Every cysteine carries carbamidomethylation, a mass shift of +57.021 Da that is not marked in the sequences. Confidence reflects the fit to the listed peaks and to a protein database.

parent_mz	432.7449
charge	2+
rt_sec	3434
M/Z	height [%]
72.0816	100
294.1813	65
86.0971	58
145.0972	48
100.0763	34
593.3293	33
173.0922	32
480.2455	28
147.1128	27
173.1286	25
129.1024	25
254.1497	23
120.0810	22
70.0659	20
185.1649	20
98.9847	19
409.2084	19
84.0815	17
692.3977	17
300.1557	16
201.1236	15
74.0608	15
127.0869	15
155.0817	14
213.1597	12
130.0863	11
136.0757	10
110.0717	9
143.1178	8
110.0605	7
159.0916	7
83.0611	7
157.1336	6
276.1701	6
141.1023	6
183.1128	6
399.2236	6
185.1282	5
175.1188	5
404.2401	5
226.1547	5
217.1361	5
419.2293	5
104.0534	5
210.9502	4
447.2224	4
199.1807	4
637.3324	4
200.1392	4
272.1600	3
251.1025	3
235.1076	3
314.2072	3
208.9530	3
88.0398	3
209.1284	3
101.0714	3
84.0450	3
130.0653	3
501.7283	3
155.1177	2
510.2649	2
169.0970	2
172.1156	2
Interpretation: ATVLADFK (0.99)
Modifications: none
Error: -0.0 ppm
Matched intensity: 76%
Bond coverage: 6 of 7
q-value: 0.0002
Protein match: Protein AMBP (LOC127370529, A0A8P4GKL5)
Position in protein: 159-166
Matched peaks: 72.0816 is imm(V), 294.1813 is y2, 86.0971 is imm(L/I), 145.0972 is a2, 593.3293 is y5, 173.0922 is b2, 480.2455 is y4, 147.1128 is y1, 173.1286 is internal TV-CO, 129.1024 is y1-H2O, 254.1497 is b3-H2O, 120.0810 is imm(F), 185.1649 is internal VL-CO, 409.2084 is y3, 84.0815 is imm(K-NH3), 692.3977 is y6, 300.1557 is internal LAD, 201.1236 is internal TV, 74.0608 is imm(T), 155.0817 is b2-H2O, 213.1597 is internal VL, 130.0863 is y1-NH3, 157.1336 is internal LA-CO, 276.1701 is y2-H2O, 183.1128 is internal TV-H2O, 399.2236 is internal VLAD, 185.1282 is internal LA, 447.2224 is internal LADF, 272.1600 is b3, 314.2072 is internal TVL, 88.0398 is imm(D)

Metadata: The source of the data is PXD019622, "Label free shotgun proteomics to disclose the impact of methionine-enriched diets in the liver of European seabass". The sample is from Dicentrarchus labrax. Sample conditions: material: liver; time: 85 days of feeding. For digestion, trypsin was used. Tandem mass spectra were obtained on Q Exactive.